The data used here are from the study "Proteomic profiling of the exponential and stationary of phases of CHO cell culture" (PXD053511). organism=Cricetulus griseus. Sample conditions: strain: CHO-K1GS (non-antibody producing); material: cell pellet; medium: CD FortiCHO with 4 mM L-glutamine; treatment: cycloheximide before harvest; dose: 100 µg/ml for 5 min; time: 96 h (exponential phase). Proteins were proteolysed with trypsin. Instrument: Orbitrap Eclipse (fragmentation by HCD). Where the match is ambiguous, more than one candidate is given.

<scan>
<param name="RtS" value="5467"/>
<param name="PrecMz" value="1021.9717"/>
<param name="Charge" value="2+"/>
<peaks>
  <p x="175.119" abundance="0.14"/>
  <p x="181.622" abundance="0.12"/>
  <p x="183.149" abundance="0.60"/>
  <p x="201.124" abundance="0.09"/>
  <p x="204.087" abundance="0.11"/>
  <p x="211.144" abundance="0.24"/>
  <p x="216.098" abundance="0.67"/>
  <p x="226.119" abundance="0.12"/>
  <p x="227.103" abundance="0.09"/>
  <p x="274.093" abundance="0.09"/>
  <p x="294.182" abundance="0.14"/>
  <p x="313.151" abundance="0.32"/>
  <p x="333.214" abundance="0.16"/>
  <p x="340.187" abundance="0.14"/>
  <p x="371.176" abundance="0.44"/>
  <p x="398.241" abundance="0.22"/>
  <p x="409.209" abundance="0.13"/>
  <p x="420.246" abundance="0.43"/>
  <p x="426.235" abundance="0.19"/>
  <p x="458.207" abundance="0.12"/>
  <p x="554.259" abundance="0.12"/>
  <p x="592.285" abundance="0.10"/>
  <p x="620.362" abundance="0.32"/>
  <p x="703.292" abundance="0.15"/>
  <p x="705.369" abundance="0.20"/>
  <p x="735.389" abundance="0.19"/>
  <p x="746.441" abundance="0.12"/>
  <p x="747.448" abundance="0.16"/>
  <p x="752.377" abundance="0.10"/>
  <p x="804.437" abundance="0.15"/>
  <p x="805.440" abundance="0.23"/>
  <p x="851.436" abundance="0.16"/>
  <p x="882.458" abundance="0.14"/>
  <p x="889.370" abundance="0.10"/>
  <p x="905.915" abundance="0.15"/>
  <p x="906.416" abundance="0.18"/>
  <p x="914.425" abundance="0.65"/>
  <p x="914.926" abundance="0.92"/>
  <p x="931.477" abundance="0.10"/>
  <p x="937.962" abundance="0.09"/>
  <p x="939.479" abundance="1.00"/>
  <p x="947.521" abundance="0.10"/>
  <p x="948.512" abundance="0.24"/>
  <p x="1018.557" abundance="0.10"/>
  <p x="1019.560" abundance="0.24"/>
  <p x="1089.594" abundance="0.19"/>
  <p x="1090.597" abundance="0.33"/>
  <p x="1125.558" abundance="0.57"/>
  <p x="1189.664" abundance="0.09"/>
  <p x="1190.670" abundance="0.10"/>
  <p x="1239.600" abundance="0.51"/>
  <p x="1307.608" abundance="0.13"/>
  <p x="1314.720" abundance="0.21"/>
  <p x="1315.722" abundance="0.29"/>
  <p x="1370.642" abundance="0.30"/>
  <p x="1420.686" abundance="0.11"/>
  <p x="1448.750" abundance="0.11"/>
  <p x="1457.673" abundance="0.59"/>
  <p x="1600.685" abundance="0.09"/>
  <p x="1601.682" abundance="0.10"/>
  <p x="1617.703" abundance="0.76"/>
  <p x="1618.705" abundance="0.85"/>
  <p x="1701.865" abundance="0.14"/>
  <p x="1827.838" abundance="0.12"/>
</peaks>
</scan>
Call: TNPIC(cam)SMNWGFDSISSVK
How sure: confident, 99%
Close rivals: none
Modifications: carbamidomethylation on C5 | Molecular formula: C88H135N23O29S2 | Calculated mass: 2041.9237 Da | Precursor mass error: +2.5 ppm | Intensity explained: 69% | Bonds covered: 13 of 17 | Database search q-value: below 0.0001 | Observed mass: 2041.929 Da | Stretches of unproven order: T1-N2, S13-I14, S16-K18
What each peak is: 333.214 (y3); 420.246 (y4); 620.362 (y6); 735.389 (y7); 882.458 (y8); 939.479 (y9); 1125.558 (y10); 1239.600 (y11); 1370.642 (y12); 1457.673 (y13); 1617.703 (y14); 1827.838 (y16); 914.425 (y16++); 216.098 (b2); 313.151 (b3); 426.235 (b4); 1600.685 (y14-NH3); 905.915 (y16-NH3++); 409.209 (b4-NH3); 398.241 (a4); 183.149 (int PI-CO); 201.124 (int SI); 211.144 (int PI); 371.176 (int PIC(cam)); 458.207 (int PIC(cam)S); 703.292 (int PIC(cam)SMN); 906.416 (y16-NH3++ M+1); 914.926 (y16++ M+1); 1601.682 (y14-NH3 M+1); 1618.705 (y14 M+1)